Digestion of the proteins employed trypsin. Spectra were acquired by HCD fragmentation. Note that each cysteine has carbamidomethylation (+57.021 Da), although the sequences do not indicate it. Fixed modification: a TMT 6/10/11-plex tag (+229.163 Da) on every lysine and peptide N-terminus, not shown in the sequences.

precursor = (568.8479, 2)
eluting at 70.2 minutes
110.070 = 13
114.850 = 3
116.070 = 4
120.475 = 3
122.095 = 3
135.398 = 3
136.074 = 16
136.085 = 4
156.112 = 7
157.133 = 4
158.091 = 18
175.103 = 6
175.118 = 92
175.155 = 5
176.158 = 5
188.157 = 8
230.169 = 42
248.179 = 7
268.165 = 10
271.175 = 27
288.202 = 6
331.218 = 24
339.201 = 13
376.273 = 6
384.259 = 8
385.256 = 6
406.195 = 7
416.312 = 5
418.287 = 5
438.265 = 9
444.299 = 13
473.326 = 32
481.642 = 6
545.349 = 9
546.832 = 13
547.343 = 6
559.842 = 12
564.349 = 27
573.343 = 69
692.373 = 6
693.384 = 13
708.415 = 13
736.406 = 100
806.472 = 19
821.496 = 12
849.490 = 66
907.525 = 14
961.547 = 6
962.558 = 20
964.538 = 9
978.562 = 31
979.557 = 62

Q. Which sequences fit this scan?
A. TLEYLLR
How sure: 0.85
Not ruled out: TLEYLIR (confidence 0.15)

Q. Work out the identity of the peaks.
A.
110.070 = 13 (?)
114.850 = 3 (?)
116.070 = 4 (?)
120.475 = 3 (?)
122.095 = 3 (?)
135.398 = 3 (?)
136.074 = 16 (Y immonium)
136.085 = 4 (?)
156.112 = 7 (?)
157.133 = 4 (?)
158.091 = 18 (y1-NH3)
175.103 = 6 (?)
175.118 = 92 (y1)
175.155 = 5 (?)
176.158 = 5 (?)
188.157 = 8 (?)
230.169 = 42 (tag ion)
248.179 = 7 (?)
268.165 = 10 (?)
271.175 = 27 (y2-NH3)
288.202 = 6 (y2)
331.218 = 24 (b1)
339.201 = 13 (?)
376.273 = 6 (?)
384.259 = 8 (y3-NH3)
385.256 = 6 (?)
406.195 = 7 (internal LEY)
416.312 = 5 (a2)
418.287 = 5 (?)
438.265 = 9 (?)
444.299 = 13 (b2)
473.326 = 32 (?)
481.642 = 6 (?)
545.349 = 9 (a3)
546.832 = 13 (?)
547.343 = 6 (?)
559.842 = 12 (p-H2O(2+))
564.349 = 27 (y4)
573.343 = 69 (b3)
692.373 = 6 (?)
693.384 = 13 (y5)
708.415 = 13 (a4)
736.406 = 100 (b4)
806.472 = 19 (y6)
821.496 = 12 (a5)
849.490 = 66 (b5)
907.525 = 14 (?)
961.547 = 6 (?)
962.558 = 20 (?)
964.538 = 9 (?)
978.562 = 31 (?)
979.557 = 62 (?)

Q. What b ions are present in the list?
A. b1, b2, b3, b4 and b5.